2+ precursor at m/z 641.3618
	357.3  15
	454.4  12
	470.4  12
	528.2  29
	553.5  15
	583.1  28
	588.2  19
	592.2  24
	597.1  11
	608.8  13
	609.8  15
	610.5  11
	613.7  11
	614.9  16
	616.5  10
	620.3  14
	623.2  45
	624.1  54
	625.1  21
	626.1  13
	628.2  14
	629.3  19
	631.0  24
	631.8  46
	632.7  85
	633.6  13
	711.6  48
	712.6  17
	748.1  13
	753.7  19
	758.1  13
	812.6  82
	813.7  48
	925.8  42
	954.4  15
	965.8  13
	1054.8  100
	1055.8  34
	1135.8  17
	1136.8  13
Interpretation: VQEITGTVHGIK [0.99]
Formula: C56H96N16O18
Theoretical neutral mass: 1280.7089 Da
Precursor error: +0.2 ppm
Neutral mass: 1280.709 Da
Stretches of unproven order: G6-T7, G10-I11
Peak assignments:
	357.3  15 (b3)
	454.4  12 (y4)
	470.4  12 (b4)
	528.2  29 (y10++)
	553.5  15 (y5)
	583.1  28 (y11-H2O++)
	588.2  19 (?)
	592.2  24 (y11++)
	597.1  11 (?)
	608.8  13 (?)
	609.8  15 (?)
	610.5  11 (?)
	613.7  11 (?)
	614.9  16 (?)
	616.5  10 (?)
	620.3  14 (?)
	623.2  45 (?)
	624.1  54 (?)
	625.1  21 (?)
	626.1  13 (?)
	628.2  14 (?)
	629.3  19 (?)
	631.0  24 (?)
	631.8  46 (?)
	632.7  85 (parent-H2O++)
	633.6  13 (?)
	711.6  48 (y7)
	712.6  17 (y7 iso1)
	748.1  13 (?)
	753.7  19 (?)
	758.1  13 (?)
	812.6  82 (y8)
	813.7  48 (y8 iso1)
	925.8  42 (y9)
	954.4  15 (?)
	965.8  13 (b9)
	1054.8  100 (y10)
	1055.8  34 (y10 iso1)
	1135.8  17 (b11)
	1136.8  13 (b11 iso1)

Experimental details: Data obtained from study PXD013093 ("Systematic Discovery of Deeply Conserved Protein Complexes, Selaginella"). Sampled organism(s): Selaginella moellendorffii. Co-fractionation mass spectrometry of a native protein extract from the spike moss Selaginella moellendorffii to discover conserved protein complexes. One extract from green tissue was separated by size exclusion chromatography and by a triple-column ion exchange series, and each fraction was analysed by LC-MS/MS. Sample conditions: run type: fraction series; material: green tissue; extract: native protein extract, size exclusion chromatography; fraction: SEC fraction 05. Proteins were cut into peptides with trypsin. The instrument used was Orbitrap Fusion Lumos. Expect fragment mass errors of up to 0.5 m/z.